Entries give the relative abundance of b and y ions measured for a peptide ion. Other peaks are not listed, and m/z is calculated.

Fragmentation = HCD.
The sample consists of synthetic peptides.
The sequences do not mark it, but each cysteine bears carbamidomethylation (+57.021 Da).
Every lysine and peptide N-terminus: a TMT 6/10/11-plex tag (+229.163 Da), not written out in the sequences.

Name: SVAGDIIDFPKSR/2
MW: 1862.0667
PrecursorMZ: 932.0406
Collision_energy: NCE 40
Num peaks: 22
175.119 15 y1
262.151 4 y2
317.202 79 b1
416.271 26 b2
487.308 14 b3
544.329 6 b4
602.866 2 y8^2
659.356 54 b5
716.462 18 y4
772.440 12 b6
801.469 2 b11^2
863.530 100 y5
885.524 5 b7
978.557 6 y6
1000.551 28 b8
1091.641 5 y7
1147.620 3 b9
1204.725 20 y8
1376.774 7 y10
1447.811 9 y11
1546.879 2 y12
1688.962 2 b12

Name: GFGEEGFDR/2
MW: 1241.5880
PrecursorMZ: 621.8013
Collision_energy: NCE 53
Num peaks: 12
175.119 100 y1
287.192 38 b1
290.146 6 y2
434.260 21 b2
437.214 2 y3
491.282 29 b3
494.236 11 y4
620.324 29 b4
623.278 3 y5
749.367 6 b5
806.388 3 b6
809.342 1 y7

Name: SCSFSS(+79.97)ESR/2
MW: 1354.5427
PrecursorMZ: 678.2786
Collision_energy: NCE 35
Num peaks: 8
175.119 36 y1
262.151 100 y2
317.202 13 b1
391.194 13 y3
477.233 7 b2
564.265 16 b3
711.333 35 b4
798.365 6 b5

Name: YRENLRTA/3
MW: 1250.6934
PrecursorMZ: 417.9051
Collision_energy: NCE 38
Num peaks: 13
191.103 33 y2
275.171 26 b2^2
339.692 25 b3^2
347.204 30 y3
393.234 68 b1
396.714 100 b4^2
430.241 10 y7^2
453.256 43 b5^2
460.288 52 y4
531.306 7 b6^2
574.331 46 y5
703.373 33 y6
792.420 7 b4